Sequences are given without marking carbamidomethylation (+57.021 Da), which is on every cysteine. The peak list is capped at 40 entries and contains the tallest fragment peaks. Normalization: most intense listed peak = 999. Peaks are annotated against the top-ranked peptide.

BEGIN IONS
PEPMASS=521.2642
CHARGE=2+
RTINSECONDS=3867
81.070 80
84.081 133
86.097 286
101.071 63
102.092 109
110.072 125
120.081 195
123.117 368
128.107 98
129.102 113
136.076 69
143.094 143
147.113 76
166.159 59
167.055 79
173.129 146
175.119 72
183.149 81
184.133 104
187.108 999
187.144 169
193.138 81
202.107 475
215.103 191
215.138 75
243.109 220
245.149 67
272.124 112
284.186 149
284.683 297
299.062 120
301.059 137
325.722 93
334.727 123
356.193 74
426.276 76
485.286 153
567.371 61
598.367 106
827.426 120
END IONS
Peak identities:
y2+: 243.109
y3+: 356.193
y8+: 827.426
b2+: 215.103
b3+: 272.124
a2+: 187.108
immonium L/I: 86.097
immonium H: 110.072
Top candidate: DVGAETLLHS - 0.55

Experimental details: The sample is from Mus musculus. The sample: strain: C57BL/6; material: jejunum enterocytes. Digestion of the proteins employed trypsin. Fragmentation was carried out by HCD.